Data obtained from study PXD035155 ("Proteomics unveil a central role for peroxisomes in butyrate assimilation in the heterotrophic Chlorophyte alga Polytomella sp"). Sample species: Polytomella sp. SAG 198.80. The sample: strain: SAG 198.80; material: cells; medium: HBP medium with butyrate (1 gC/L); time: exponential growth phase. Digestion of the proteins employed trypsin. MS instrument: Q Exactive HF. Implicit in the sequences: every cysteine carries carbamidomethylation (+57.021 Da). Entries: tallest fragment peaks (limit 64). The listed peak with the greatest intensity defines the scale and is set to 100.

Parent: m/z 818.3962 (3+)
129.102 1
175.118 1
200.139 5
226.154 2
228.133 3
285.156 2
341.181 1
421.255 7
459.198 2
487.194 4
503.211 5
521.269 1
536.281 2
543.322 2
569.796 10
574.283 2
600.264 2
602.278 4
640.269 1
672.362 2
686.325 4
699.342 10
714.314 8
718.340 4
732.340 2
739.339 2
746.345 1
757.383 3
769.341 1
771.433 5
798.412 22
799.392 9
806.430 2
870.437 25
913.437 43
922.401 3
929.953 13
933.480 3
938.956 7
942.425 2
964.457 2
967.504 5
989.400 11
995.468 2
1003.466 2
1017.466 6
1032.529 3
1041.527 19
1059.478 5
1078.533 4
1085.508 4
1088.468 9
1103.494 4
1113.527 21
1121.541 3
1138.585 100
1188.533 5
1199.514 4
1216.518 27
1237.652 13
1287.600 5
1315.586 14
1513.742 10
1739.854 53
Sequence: NLGYEHPEFEVPKDVYDVFR
Match confidence: 99%
PTMs: none
Precursor error: -1.3 ppm
Explained intensity: 80%
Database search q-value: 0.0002
From protein: Transketolase (PPAR00522_LOCUS13317, A0A7S0V5K1)
Order taken from the database: N1-L2, Y4-E5, P7-E8, F9-E10, V18-F19
What each peak is:
175.12  y1
200.14  a2
226.15  int(PK)
228.13  b2
285.16  b3
341.18  int(PKD)
421.26  y3
487.19  int(GYEH)
503.21  int(PEFE)
521.27  y8^2
536.28  y4
569.80  y9^2
602.28  int(PEFEV)
686.33  a6
699.34  y5
714.31  b6
718.34  int(PKDVYD)
757.38  y12^2
798.41  y6
870.44  y14^2
913.44  y7
922.40  b8-H2O
929.95  y15-H2O^2
938.96  y15^2
1041.53  y8
1113.53  y18^2
1138.59  y9
1188.53  a10
1216.52  b10
1237.65  y10
1287.60  a11
1315.59  b11
1739.85  y14